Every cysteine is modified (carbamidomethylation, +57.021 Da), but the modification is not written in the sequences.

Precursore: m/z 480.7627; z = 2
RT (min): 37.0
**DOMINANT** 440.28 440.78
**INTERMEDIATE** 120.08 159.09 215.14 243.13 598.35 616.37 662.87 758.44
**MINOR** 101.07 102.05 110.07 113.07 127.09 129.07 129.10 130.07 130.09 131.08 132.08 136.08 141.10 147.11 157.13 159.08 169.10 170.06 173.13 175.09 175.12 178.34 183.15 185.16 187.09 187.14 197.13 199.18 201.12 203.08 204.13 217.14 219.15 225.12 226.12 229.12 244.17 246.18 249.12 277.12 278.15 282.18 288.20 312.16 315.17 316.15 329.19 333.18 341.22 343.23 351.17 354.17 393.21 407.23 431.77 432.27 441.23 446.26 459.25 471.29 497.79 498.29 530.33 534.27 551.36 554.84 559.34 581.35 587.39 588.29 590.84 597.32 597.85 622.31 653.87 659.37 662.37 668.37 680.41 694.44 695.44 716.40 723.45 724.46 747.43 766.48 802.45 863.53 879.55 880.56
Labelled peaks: y_1 at 175.12; y_2 at 288.20; y_4 at 530.33; y_5 at 659.37; y_6 at 758.44; b_2 at 203.08; a_2 at 175.09; imm(E) at 102.05
Leading candidate: AMVEELLR
Confidence: good, 90%
Mods: none; Chemical formula: C41H73N11O13S; Monoisotopic mass: 959.5110 Da; Bond coverage: 5 of 7; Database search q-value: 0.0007; Observed mass: 959.511 Da

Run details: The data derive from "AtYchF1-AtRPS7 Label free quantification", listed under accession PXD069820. This sample is of Arabidopsis thaliana origin. Sample conditions: material: whole seedlings; time: 11 days old. Proteolysis was carried out with trypsin. MS2 spectra: HCD, acquired on Orbitrap Fusion Lumos.